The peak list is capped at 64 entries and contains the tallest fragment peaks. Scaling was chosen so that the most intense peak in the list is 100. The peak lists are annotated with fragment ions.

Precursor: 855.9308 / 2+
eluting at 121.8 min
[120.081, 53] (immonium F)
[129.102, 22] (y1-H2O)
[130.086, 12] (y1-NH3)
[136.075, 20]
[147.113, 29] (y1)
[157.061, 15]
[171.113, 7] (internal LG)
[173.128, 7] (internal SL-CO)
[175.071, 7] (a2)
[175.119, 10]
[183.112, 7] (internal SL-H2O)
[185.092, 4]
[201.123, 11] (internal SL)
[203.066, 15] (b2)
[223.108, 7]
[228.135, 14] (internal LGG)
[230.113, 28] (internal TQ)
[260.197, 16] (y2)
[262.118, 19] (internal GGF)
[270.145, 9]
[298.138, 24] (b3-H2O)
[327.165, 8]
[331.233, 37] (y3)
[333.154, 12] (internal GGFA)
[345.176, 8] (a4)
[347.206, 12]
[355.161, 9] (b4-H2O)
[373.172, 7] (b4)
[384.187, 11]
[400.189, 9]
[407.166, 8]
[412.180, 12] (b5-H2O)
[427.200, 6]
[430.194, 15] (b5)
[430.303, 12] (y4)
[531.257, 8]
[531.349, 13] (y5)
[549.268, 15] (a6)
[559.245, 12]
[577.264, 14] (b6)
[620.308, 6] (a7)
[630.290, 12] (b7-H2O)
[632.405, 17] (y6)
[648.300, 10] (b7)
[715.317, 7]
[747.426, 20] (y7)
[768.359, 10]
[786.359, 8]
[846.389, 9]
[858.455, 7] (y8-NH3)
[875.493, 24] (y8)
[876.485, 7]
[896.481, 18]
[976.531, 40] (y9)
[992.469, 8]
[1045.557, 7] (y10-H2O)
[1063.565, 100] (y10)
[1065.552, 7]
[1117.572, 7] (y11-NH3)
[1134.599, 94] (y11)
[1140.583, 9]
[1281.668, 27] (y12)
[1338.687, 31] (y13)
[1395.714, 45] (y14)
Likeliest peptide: N[Deamidated]SLGGFASTQDTTVALK (99%)
Molecular formula: C73H119N19O28
Precursor error: -0.1 ppm
Matched intensity: 80%
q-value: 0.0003
From protein: CD109 antigen (CD109, Q6YHK3)
Order not shown by the fragments: N1-S2

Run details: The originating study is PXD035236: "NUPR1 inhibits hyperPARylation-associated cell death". Taxonomy: Homo sapiens. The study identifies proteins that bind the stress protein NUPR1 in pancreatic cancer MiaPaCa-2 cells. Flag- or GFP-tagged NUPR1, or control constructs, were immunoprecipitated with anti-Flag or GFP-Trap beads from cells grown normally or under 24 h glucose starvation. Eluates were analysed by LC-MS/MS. Experimental condition: strain: MiaPaCa-2; material: cell lysate immunoprecipitate; genotype: Flag-NUPR1 overexpression; treatment: glucose starvation; time: 24 h; extract: anti-Flag immunoprecipitation. Digestion protease: trypsin. Spectra were recorded on Q Exactive Plus using HCD fragmentation.